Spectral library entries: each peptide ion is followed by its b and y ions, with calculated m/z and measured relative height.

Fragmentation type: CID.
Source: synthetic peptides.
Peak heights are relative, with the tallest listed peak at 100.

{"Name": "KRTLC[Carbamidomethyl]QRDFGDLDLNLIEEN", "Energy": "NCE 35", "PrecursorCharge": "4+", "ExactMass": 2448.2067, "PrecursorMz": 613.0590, "mz": [220.460, 250.171, 262.103, 263.146, 285.203, 315.180, 330.187, 353.522, 386.251, 391.146, 394.216, 402.545, 421.552, 459.895, 472.266, 497.589, 499.335, 504.230, 529.780, 535.932, 603.314, 617.314, 659.366, 803.394, 831.902, 844.441, 859.936, 916.957, 943.525, 959.468, 973.499, 1030.041, 1032.489, 1058.552, 1072.552, 1083.013, 1094.563, 1187.579, 1205.621, 1262.642, 1377.669, 1662.797], "intensity": [1, 1, 22, 3, 4, 1, 1, 1, 1, 44, 1, 1, 1, 5, 2, 10, 3, 31, 8, 11, 1, 3, 2, 22, 2, 5, 6, 43, 1, 2, 100, 6, 1, 1, 1, 1, 2, 1, 1, 1, 1, 1], "assignment": ["b_5^3", "b_4^2", "y_2", "b_6^3", "b_2", "b_7^3", "b_5^2", "b_8^3", "b_3", "y_3", "b_6^2", "b_9^3", "b_10^3", "b_11^3", "b_7^2", "b_12^3", "b_4", "y_4", "b_8^2", "b_13^3", "b_9^2", "y_5", "b_5", "b_13^2", "y_14^2", "y_7", "b_14^2", "b_15^2", "b_7", "y_8", "b_16^2", "b_17^2", "y_17^2", "b_8", "y_9", "y_18^2", "b_18^2", "y_10", "b_9", "b_10", "b_11", "y_14"]}

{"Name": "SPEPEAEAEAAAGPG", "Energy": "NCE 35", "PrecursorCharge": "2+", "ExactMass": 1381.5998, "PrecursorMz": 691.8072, "mz": [230.114, 301.151, 314.135, 372.188, 411.187, 443.225, 540.230, 572.267, 611.267, 643.305, 740.310, 772.347, 811.347, 843.384, 940.389, 972.427, 1011.427, 1069.480, 1082.464, 1153.501, 1198.522, 1210.522, 1295.575], "intensity": [22, 17, 2, 11, 1, 10, 5, 15, 8, 28, 28, 9, 13, 3, 20, 1, 20, 7, 49, 79, 1, 100, 1], "assignment": ["y_3", "y_4", "b_3", "y_5", "b_4", "y_6", "b_5", "y_7", "b_6", "y_8", "b_7", "y_9", "b_8", "y_10", "b_9", "y_11", "b_10", "y_12", "b_11", "b_12", "y_13", "b_13", "y_14"]}

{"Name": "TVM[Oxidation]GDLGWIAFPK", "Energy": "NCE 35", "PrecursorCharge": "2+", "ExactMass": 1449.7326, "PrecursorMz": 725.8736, "mz": [244.166, 348.159, 381.221, 391.234, 405.180, 462.271, 466.274, 520.207, 523.787, 552.298, 575.355, 625.816, 633.291, 675.350, 690.313, 761.434, 818.456, 876.392, 931.540, 989.476, 1046.567, 1060.513, 1103.588, 1207.582, 1250.624, 1304.634], "intensity": [12, 2, 1, 30, 2, 13, 2, 4, 1, 1, 14, 100, 10, 6, 5, 10, 30, 7, 10, 9, 6, 26, 19, 23, 16, 1], "assignment": ["y_2", "b_3", "y_6^2", "y_3", "b_4", "y_4", "y_8^2", "b_5", "y_9^2", "y_10^2", "y_5", "y_11^2", "b_6", "y_12^2", "b_7", "y_6", "y_7", "b_8", "y_8", "b_9", "y_9", "b_10", "y_10", "b_11", "y_11", "b_12"]}

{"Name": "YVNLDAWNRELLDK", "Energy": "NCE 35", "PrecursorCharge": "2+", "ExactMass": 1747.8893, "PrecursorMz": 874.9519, "mz": [262.140, 263.139, 375.224, 377.182, 444.251, 488.308, 490.266, 537.291, 566.780, 572.809, 605.293, 617.350, 630.323, 631.302, 676.330, 686.865, 743.886, 744.386, 773.452, 793.420, 801.899, 862.409, 887.495, 976.452, 1073.574, 1132.553, 1144.611, 1259.638, 1261.596, 1372.722, 1374.680, 1486.765, 1487.764, 1585.833, 1602.791], "intensity": [17, 5, 12, 23, 1, 16, 7, 1, 1, 17, 29, 10, 5, 8, 6, 14, 39, 32, 13, 13, 8, 3, 18, 2, 36, 14, 100, 45, 35, 7, 55, 12, 55, 2, 56], "assignment": ["y_2", "b_2", "y_3", "b_3", "y_7^2", "y_4", "b_4", "y_8^2", "b_9^2", "y_9^2", "b_5", "y_5", "y_10^2", "b_10^2", "b_6", "y_11^2", "y_12^2", "b_12^2", "y_6", "y_13^2", "b_13^2", "b_7", "y_7", "b_8", "y_8", "b_9", "y_9", "y_10", "b_10", "y_11", "b_11", "y_12", "b_12", "y_13", "b_13"]}

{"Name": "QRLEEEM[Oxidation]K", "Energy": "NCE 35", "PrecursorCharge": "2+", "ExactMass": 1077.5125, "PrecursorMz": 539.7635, "mz": [276.620, 285.167, 294.148, 341.142, 398.251, 423.191, 466.711, 527.294, 552.233, 656.336, 681.276, 785.379, 794.360, 932.414, 950.461], "intensity": [6, 4, 43, 3, 2, 19, 24, 37, 11, 44, 4, 100, 9, 15, 2], "assignment": ["y_4^2", "b_2", "y_2", "y_5^2", "b_3", "y_3", "b_7^2", "b_4", "y_4", "b_5", "y_5", "b_6", "y_6", "b_7", "y_7"]}

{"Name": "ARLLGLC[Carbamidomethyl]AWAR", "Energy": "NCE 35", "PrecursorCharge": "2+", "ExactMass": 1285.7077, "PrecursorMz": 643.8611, "mz": [228.146, 246.156, 256.171, 332.155, 341.230, 428.247, 432.235, 454.314, 503.272, 511.335, 521.287, 530.292, 556.805, 608.343, 624.419, 663.303, 776.387, 784.450, 833.409, 855.487, 946.493, 1041.566, 1059.577, 1112.603, 1215.678], "intensity": [17, 8, 2, 1, 9, 4, 17, 13, 21, 23, 14, 11, 12, 33, 29, 32, 24, 21, 100, 55, 55, 34, 80, 57, 1], "assignment": ["b_2", "y_2", "b_5^2", "y_5^2", "b_3", "b_8^2", "y_3", "b_4", "y_4", "b_5", "b_9^2", "y_9^2", "b_10^2", "y_10^2", "b_6", "y_5", "y_6", "b_7", "y_7", "b_8", "y_8", "b_9", "y_9", "b_10", "y_10"]}

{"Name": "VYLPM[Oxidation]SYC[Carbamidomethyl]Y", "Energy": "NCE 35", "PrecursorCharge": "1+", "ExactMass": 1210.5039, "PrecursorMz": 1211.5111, "mz": [342.112, 376.223, 473.276, 505.175, 592.207, 620.311, 707.343, 739.243, 836.295, 870.407, 949.379, 1030.437, 1112.443], "intensity": [1, 1, 1, 1, 1, 1, 2, 1, 100, 17, 32, 15, 1], "assignment": ["y_2", "b_3", "b_4", "y_3", "y_4", "b_5", "b_6", "y_5", "y_6", "b_7", "y_7", "b_8", "y_8"]}

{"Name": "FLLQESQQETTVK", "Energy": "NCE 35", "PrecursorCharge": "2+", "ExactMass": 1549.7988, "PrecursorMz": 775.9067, "mz": [246.181, 261.160, 347.229, 353.193, 374.244, 417.222, 448.277, 460.738, 502.302, 525.259, 577.319, 589.288, 631.345, 645.830, 702.372, 705.378, 718.377, 833.436, 846.436, 920.468, 974.494, 1049.511, 1103.537, 1177.570, 1204.584, 1290.654, 1305.632, 1403.738, 1404.701], "intensity": [3, 20, 14, 1, 10, 1, 24, 1, 12, 1, 21, 17, 23, 80, 3, 28, 7, 20, 8, 100, 8, 94, 14, 45, 9, 19, 4, 1, 8], "assignment": ["y_2", "b_2", "y_3", "y_6^2", "b_3", "y_7^2", "y_4", "y_8^2", "b_4", "y_9^2", "y_5", "y_10^2", "b_5", "y_11^2", "y_12^2", "y_6", "b_6", "y_7", "b_7", "y_8", "b_8", "y_9", "b_9", "y_10", "b_10", "y_11", "b_11", "y_12", "b_12"]}

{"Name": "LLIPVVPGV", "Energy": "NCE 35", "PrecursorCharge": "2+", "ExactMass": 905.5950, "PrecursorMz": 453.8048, "mz": [175.108, 227.175, 272.160, 340.259, 371.229, 437.312, 470.297, 536.381, 567.350, 635.449, 680.434, 732.502, 789.523, 793.518], "intensity": [1, 6, 90, 11, 8, 1, 1, 8, 18, 100, 5, 1, 1, 1], "assignment": ["y_2", "b_2", "y_3", "b_3", "y_4", "b_4", "y_5", "b_5", "y_6", "b_6", "y_7", "b_7", "b_8", "y_8"]}